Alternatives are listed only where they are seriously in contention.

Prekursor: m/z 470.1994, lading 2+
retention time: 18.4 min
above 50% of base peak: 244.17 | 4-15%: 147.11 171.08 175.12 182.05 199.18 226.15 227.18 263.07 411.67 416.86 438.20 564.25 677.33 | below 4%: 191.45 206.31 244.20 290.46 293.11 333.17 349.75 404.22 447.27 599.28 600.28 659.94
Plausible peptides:
#1 DM(ox)IC(cam)AGEK | 99%
Modified residues: oxidation on M2 and carbamidomethylation on C4
Chemical formula: C36H62N10O15S2
Monoisotopic mass: 938.3838 Da
Precursor mass error: +0.5 ppm
Bonds covered: 5 of 7
Organism: Mus musculus
Order not fixed by the main ion series: D1-M2, G6-E7
Peak assignments: 147.11 [y1]; 677.33 [y6]; 438.20 [parent-CH4SO^2]; 564.25 [y5]; 263.07 [b2]; 404.22 [y4]; 333.17 [y3]

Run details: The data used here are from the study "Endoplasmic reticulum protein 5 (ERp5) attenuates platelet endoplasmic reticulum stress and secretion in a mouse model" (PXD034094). Organism of origin: Mus musculus. The sample: genotype: wild type; material: platelet releasate; treatment: thrombin 0.5 U/ml; time: 5 min; sex: male. The peptides result from digestion with trypsin. Fragmentation was carried out by HCD, with Q Exactive HF as the instrument.